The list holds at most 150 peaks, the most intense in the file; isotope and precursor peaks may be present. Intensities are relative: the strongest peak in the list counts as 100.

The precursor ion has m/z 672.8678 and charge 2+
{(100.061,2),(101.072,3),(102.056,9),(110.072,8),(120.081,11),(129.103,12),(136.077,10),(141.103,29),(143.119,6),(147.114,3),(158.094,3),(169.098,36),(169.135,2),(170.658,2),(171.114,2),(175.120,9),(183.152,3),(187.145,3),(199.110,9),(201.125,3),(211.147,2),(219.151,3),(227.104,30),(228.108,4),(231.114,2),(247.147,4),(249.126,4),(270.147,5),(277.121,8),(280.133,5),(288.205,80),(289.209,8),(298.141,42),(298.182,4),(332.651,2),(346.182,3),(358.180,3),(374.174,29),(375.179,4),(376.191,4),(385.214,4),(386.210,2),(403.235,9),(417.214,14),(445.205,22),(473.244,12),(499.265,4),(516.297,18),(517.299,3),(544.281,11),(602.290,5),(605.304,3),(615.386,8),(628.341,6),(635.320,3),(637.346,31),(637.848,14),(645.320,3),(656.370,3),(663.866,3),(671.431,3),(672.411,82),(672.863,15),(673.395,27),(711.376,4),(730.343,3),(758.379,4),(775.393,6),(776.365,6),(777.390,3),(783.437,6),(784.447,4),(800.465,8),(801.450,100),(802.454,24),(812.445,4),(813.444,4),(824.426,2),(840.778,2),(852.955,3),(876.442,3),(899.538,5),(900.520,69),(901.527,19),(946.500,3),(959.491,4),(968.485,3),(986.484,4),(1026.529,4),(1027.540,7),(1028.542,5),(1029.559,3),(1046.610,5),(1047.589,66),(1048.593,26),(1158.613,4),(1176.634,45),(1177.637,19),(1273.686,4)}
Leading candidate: APEFVEGVIN[+0.9840]LR - very high, 99%
Molecular formula: C61H97N15O19
Share of listed intensity explained: 70%
Protein: Chemotaxis protein CheW (C3Y92_09935, A0A4P6HLF8)
Order not fixed by the main ion series: E6-G7, V8-I9
Peak labels: 175.120: y1; 288.205: y2; 403.235: y3; 615.386: y5; 801.450: y7; 900.520: y8; 1047.589: y9; 1176.634: y10; 1273.686: y11; 637.346: y11(2+); 169.098: b2; 298.141: b3; 544.281: b5; 730.343: b7; 158.094: y1-NH3; 386.210: y3-NH3; 783.437: y7-H2O; 1158.613: y10-H2O; 628.341: y11-H2O(2+); 280.133: b3-H2O; 141.103: a2; 270.147: a3; 663.866: precursor-H2O(2+); 672.863: precursor(2+); 199.110: int(PE-CO); 219.151: int(FV-CO); 227.104: int(PE); 247.147: int(FV); 249.126: int(EF-CO); 277.121: int(EF); 358.180: int(EFV-H2O); 374.174: int(PEF); 376.191: int(EFV); 385.214: int(VEGV); 473.244: int(PEFV); 102.056: Imm-E; 120.081: Imm-F; 228.108: int(PE) M+1; 289.209: y2 M+1; 375.179: int(PEF) M+1; 637.848: y11(2+) M+1; 784.447: y7-H2O M+1; 802.454: y7 M+1; 901.527: y8 M+1; 1048.593: y9 M+1; 1177.637: y10 M+1

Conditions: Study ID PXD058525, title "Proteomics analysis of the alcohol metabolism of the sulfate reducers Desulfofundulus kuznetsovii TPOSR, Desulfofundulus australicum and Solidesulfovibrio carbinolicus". Conditions of this sample: material: cells; genotype: wild type; treatment: electron donor: methanol; dose: 20 mM; medium: sulfate basal medium with cobalt and vitamin B12; time: mid-exponential phase. For digestion, trypsin was used. Fragment spectra were generated by HCD and measured on Orbitrap Exploris 480.